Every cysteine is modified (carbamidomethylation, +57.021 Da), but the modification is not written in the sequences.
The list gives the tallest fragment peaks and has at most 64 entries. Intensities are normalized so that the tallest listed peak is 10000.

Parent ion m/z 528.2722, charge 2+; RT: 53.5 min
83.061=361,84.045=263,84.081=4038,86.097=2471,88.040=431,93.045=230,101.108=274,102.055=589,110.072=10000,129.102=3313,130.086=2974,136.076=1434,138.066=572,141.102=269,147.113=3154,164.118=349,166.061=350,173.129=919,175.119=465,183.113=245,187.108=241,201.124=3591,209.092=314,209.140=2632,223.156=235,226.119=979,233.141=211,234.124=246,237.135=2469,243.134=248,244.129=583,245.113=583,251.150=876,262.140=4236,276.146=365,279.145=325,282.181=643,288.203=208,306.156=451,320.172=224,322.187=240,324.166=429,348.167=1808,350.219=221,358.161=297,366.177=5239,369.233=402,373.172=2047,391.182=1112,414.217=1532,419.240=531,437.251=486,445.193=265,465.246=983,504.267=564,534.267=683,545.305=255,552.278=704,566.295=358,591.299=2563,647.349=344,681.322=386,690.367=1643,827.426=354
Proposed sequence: DLHVSIEDK
Reliability: confident
PTMs: none
Formula: C45H74N12O17
Monoisotopic mass: 1054.5295 Da
Precursor mass error: +0.3 ppm
Bond coverage: 7 of 8
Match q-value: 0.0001
Residues the ladder does not order: D1-L2
Ions assigned:
* 84.045 = imm(E-H2O)
* 84.081 = imm(K-NH3)
* 86.097 = imm(L/I)
* 88.040 = a1
* 101.108 = imm(K)
* 102.055 = imm(E)
* 110.072 = imm(H)
* 129.102 = y1-H2O
* 130.086 = y1-NH3
* 147.113 = y1
* 187.108 = int. VS
* 201.124 = a2
* 209.140 = int. HV-CO
* 223.156 = int. LH-CO
* 237.135 = int. HV
* 243.134 = int. IE
* 244.129 = y2-H2O
* 245.113 = y2-NH3
* 251.150 = int. LH
* 262.140 = y2
* 306.156 = int. HVS-H2O
* 324.166 = int. HVS
* 348.167 = b3-H2O
* 350.219 = int. LHV
* 358.161 = int. IED
* 366.177 = b3
* 373.172 = y3-H2O
* 391.182 = y3
* 414.217 = y7++
* 437.251 = a4
* 445.193 = int. SIED
* 465.246 = b4
* 504.267 = y4
* 534.267 = b5-H2O
* 552.278 = b5
* 591.299 = y5
* 647.349 = b6-H2O
* 690.367 = y6
* 827.426 = y7

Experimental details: The biological source of the sample is Staphylococcus aureus. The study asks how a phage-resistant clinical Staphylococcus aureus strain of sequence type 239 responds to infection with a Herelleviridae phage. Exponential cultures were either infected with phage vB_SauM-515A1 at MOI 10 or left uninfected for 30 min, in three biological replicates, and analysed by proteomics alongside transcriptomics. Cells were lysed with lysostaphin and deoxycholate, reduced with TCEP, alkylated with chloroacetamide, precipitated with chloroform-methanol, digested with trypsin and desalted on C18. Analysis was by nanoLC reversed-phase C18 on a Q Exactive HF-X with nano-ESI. Sample details: strain: SA191REV (sequence type 239); material: cells; medium: LB. Enzyme used for proteolysis: trypsin.